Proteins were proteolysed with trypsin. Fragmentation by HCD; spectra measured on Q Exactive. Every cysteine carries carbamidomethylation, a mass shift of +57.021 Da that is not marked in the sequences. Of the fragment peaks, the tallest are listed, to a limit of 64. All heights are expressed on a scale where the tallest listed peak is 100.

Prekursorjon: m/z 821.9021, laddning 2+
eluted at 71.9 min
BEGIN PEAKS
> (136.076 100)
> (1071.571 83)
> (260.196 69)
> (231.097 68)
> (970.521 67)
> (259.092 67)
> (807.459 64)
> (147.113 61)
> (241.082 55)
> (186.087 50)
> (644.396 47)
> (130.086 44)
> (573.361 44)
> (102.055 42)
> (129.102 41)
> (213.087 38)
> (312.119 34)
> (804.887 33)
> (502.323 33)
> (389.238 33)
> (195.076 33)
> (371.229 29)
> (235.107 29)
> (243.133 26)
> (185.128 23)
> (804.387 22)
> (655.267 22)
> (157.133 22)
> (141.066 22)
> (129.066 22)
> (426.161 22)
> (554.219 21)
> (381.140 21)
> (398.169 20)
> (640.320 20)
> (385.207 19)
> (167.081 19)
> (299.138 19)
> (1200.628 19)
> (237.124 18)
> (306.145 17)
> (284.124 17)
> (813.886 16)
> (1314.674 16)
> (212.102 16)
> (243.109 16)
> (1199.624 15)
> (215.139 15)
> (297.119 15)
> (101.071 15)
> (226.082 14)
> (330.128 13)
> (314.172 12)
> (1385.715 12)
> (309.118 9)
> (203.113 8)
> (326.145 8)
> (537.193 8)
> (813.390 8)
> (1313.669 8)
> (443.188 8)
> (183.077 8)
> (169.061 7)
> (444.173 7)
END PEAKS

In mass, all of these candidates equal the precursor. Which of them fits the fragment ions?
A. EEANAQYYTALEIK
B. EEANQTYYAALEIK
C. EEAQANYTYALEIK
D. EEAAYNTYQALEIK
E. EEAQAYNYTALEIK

The answer is B. Matched b and y fragment ions: 10 for A, 14 for B, 8 for C, 8 for D and 8 for E.

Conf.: 99%
Interpreted peaks:
- imm. Q, 101.071
- a(1), 102.055
- y(1)-H2O, 129.102
- y(1)-NH3, 130.086
- imm. Y, 136.076
- y(1), 147.113
- internal AL-CO, 157.133
- internal AL, 185.128
- internal AN, 186.087
- internal LE-CO, 215.139
- a(2), 231.097
- internal YA, 235.107
- b(2)-H2O, 241.082
- internal NQ, 243.109
- internal LE, 243.133
- b(2), 259.092
- y(2), 260.196
- internal YAA, 306.145
- b(3)-H2O, 312.119
- internal ALE, 314.172
- b(3), 330.128
- y(3)-H2O, 371.229
- internal AALE, 385.207
- y(3), 389.238
- internal YYA, 398.169
- b(4)-H2O, 426.161
- internal EANQ, 443.188
- b(4), 444.173
- y(4), 502.323
- b(5)-H2O, 554.219
- y(5), 573.361
- y(6), 644.396
- b(6)-H2O, 655.267
- y(7), 807.459
- precursor-NH3++, 813.390
- y(8), 970.521
- y(9), 1071.571
- y(10), 1199.624
- y(10) iso1, 1200.628
- y(11), 1313.669